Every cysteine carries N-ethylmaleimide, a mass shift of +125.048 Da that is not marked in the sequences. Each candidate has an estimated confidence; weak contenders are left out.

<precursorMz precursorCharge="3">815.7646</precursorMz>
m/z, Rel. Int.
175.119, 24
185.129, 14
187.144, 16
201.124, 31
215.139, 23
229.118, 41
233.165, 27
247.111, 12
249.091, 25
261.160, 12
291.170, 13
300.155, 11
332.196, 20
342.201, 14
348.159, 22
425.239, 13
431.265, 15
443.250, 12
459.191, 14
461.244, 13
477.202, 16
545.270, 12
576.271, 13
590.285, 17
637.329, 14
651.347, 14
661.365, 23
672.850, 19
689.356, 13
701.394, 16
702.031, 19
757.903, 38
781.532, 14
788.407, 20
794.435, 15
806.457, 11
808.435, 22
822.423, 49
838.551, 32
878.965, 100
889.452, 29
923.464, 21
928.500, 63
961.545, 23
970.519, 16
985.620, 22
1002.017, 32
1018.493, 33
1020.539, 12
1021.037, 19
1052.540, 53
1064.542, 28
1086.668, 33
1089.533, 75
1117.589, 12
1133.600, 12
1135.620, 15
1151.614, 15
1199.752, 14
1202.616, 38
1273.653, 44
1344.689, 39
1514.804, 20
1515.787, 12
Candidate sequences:
1. LDITM(+15.99)VLEGLAALAETHNW(+3.99)SLK - highly likely, 85%
Chemical formula: C108H177N27O35S
Theoretical neutral mass: 2444.2621 Da
Precursor mass error: +4.0 ppm
Bond coverage: 15 of 21
Protein: Cyclin-G-associated kinase (aux, Q9VMY8)
Organism: Drosophila melanogaster
Ions assigned:
- y5+, 651.347
- y6+, 788.407
- y7+, 889.452
- y8+, 1018.493
- y9+, 1089.533
- y9++, 545.270
- y10+, 1202.616
- y11+, 1273.653
- y11++, 637.329
- y12+, 1344.689
- y12++, 672.850
- y14+, 1514.804
- y14++, 757.903
- y15++, 822.423
- y16++, 878.965
- y17++, 928.500
- y18++, 1002.017
- y19++, 1052.540
- y19+++, 702.031
- b2+, 229.118
- b3+, 342.201
- b4+, 443.250
- b5+, 590.285
- b6+, 689.356
- y19-CH4SO++, 1020.539
- b4-H2O+, 425.239
- a2+, 201.124
- internal-LA, 185.129
- internal-IT-CO, 187.144
- internal-IT, 215.139
- internal-M(+15.99)V, 247.111
- internal-TM(+15.99), 249.091
- internal-LEG, 300.155
- internal-TM(+15.99)V, 348.159
- internal-ITM(+15.99)V, 461.244
- internal-DITM(+15.99), 477.202
- y19-CH4SO++ 13C, 1021.037

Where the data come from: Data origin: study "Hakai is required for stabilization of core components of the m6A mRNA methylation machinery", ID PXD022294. The sample originates from Drosophila melanogaster. Conditions of this sample: strain: S2R+; material: cells; genotype: control knockdown (lacZ dsRNA). Proteolytic enzyme: trypsin. The instrument in this experiment was Q Exactive Plus; ions were fragmented by HCD.